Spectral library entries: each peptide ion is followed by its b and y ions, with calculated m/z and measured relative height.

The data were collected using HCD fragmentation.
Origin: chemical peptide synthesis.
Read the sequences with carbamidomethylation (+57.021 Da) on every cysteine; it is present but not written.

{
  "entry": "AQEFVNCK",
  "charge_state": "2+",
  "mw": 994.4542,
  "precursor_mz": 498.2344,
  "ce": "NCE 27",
  "mz": [147.1128, 200.1030, 307.1435, 329.1456, 334.1653, 421.1864, 462.7158, 476.2140, 520.2548, 667.3232, 796.3658, 924.4244],
  "intensity": [3, 57, 11, 13, 2, 25, 4, 2, 20, 40, 100, 1],
  "annotation": ["y1+", "b2+", "y2+", "b3+", "y5++", "y3+", "y7++", "b4+", "y4+", "y5+", "y6+", "y7+"]
}

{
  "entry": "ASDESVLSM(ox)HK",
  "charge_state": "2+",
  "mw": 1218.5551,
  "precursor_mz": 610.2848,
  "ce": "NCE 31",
  "mz": [147.1128, 159.0764, 274.1034, 284.1717, 403.1460, 409.2155, 431.2071, 473.7368, 490.1780, 518.2391, 531.2502, 574.7662, 589.2464, 631.3232, 730.3916, 817.4236, 946.4662, 1061.4932],
  "intensity": [22, 29, 28, 28, 14, 11, 10, 13, 9, 72, 34, 38, 11, 100, 46, 85, 24, 29],
  "annotation": ["y1+", "b2+", "b3+", "y2+", "b4+", "y7++", "y3+", "y8++", "b5+", "y4+", "y9++", "y10++", "b6+", "y5+", "y6+", "y7+", "y8+", "y9+"]
}

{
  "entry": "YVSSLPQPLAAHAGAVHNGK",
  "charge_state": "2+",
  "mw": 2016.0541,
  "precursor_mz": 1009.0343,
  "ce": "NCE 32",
  "mz": [147.1128, 204.1343, 263.1390, 318.1772, 350.1711, 437.2031, 455.2361, 516.7703, 550.2871, 554.3045, 621.8387, 625.3416, 632.8379, 647.3399, 668.3564, 682.3631, 685.8680, 734.3944, 753.4002, 775.3985, 790.9364, 834.4525, 872.4512, 877.9684, 890.4591, 961.4962, 985.5353, 1032.5333, 1145.6174, 1242.6702, 1264.6685, 1335.7056, 1370.7288, 1392.7271, 1463.7642, 1467.7815, 1580.8656, 1667.8976, 1699.8915, 1754.9297],
  "intensity": [2, 4, 50, 19, 14, 11, 23, 2, 10, 7, 48, 4, 3, 2, 1, 21, 2, 52, 25, 3, 7, 2, 3, 6, 28, 21, 2, 20, 5, 81, 8, 3, 2, 2, 4, 100, 2, 1, 2, 3],
  "annotation": ["y1+", "y2+", "b2+", "y3+", "b3+", "b4+", "y4+", "y11++", "b5+", "y5+", "y13++", "y6+", "b12++", "b6+", "b13++", "y7+", "y14++", "y15++", "y8+", "b7+", "y16++", "y17++", "b8+", "y18++", "y9+", "y10+", "b9+", "y11+", "y12+", "y13+", "b12+", "b13+", "y14+", "b14+", "b15+", "y15+", "y16+", "y17+", "b17+", "y18+"]
}

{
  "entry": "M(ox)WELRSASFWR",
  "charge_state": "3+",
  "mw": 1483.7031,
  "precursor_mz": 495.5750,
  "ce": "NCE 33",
  "mz": [175.1190, 254.6370, 298.1530, 334.1220, 361.1983, 366.6785, 455.2381, 463.1646, 508.2667, 511.7802, 576.3015, 595.2987, 666.3358, 669.3411, 753.3679],
  "intensity": [16, 1, 2, 4, 9, 1, 9, 2, 7, 57, 100, 17, 7, 49, 10],
  "annotation": ["y1+", "y3++", "y4++", "b2+", "y2+", "b5++", "y7++", "b3+", "y3+", "y8++", "y9++", "y4+", "y5+", "y10++", "y6+"]
}

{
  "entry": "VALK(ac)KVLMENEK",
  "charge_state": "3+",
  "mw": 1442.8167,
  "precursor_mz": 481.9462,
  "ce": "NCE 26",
  "mz": [147.1128, 171.1128, 276.1554, 284.1969, 325.6443, 341.2365, 390.1983, 397.7786, 454.3024, 495.7681, 519.2409, 580.8208, 582.3973, 637.3629, 650.2814, 672.8814, 681.4658, 763.3655, 862.4339, 990.5289],
  "intensity": [4, 21, 1, 10, 1, 1, 3, 1, 2, 4, 7, 27, 4, 81, 18, 100, 4, 15, 13, 14],
  "annotation": ["y1+", "b2+", "y2+", "b3+", "y5++", "b6++", "y3+", "b7++", "b4+", "y8++", "y4+", "y9++", "b5+", "y10++", "y5+", "y11++", "b6+", "y6+", "y7+", "y8+"]
}

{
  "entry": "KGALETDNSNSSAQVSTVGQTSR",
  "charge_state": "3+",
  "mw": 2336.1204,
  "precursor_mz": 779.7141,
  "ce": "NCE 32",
  "mz": [175.1190, 257.1608, 262.1510, 363.1987, 370.2449, 415.2061, 458.7222, 491.2572, 499.2875, 515.7437, 548.2787, 559.2596, 600.3351, 602.7756, 638.2942, 647.3471, 702.3235, 715.3621, 748.3948, 751.8577, 829.4050, 835.4268, 916.4371, 934.4952, 1030.4800, 1062.5538, 1117.5120, 1133.5909, 1204.5441, 1220.6229, 1275.5812, 1307.6550, 1403.6398, 1502.7081],
  "intensity": [4, 2, 5, 7, 6, 2, 3, 7, 8, 4, 57, 15, 4, 4, 4, 25, 6, 7, 25, 7, 9, 100, 11, 36, 11, 18, 7, 6, 5, 3, 12, 2, 6, 1],
  "annotation": ["y1+", "b3+", "y2+", "y3+", "b4+", "b8++", "b9++", "y4+", "b5+", "b10++", "y5+", "b11++", "b6+", "b12++", "b13++", "y6+", "b14++", "b7+", "y7+", "b15++", "b8+", "y8+", "b9+", "y9+", "b10+", "y10+", "b11+", "y11+", "b12+", "y12+", "b13+", "y13+", "b14+", "b15+"]
}